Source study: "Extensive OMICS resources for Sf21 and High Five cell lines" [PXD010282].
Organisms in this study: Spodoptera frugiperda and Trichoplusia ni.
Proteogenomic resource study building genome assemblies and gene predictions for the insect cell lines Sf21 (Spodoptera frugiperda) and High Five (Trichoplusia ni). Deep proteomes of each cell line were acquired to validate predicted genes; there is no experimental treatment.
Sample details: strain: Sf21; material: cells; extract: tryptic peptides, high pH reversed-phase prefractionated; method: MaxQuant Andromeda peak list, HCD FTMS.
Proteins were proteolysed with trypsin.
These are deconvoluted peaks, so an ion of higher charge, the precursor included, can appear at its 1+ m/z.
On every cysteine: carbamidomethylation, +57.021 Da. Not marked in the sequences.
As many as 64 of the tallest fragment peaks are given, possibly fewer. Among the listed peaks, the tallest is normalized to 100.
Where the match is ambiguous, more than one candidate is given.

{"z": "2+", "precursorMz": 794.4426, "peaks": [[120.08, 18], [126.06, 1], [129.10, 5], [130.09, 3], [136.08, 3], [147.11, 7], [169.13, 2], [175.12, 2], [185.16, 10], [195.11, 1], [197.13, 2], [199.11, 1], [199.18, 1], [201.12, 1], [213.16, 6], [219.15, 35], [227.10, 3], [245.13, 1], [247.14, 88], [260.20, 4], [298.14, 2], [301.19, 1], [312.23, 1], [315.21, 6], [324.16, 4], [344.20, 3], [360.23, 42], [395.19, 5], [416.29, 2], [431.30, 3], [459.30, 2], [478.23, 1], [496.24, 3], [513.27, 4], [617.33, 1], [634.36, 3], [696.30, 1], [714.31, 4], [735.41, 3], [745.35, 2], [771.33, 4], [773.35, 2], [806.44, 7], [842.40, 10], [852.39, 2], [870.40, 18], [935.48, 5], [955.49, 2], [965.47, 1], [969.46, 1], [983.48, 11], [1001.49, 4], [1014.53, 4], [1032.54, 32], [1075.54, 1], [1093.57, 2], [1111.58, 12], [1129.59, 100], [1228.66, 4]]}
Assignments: y1 = 147.11, y2 = 260.20, y4 = 416.29, y5 = 634.36, y6 = 735.41, y7 = 806.44, y8 = 935.48, y9 = 1032.54, y10 = 1129.59, y11 = 1228.66, b2 = 247.14, b3 = 360.23, b4 = 459.30, y1-18 = 129.10, y1-17 = 130.09, y5-17 = 617.33, y9-18 = 1014.53, y10-18 = 1111.58, a2 = 219.15, a4 = 431.30, int. VP-28 = 169.13, int. VI-28 = 185.16, int. PP = 195.11, int. VP = 197.13, int. PE-28 = 199.11, int. VI = 213.16, int. PE = 227.10, int. PEA = 298.14, int. VIV = 312.23, int. PPE = 324.16, int. PPEA = 395.19, int. PPEAT = 496.24, int. PPEATW(+31.99) = 714.31, Imm-F = 120.08
Best hit: FVIVPPEATW(+31.99)GVLK
Probability correct: 0.90
Molecular formula: C77H118N16O20
Explained intensity: 83%
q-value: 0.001
Order not shown by the fragments: F1-V2, G11-V12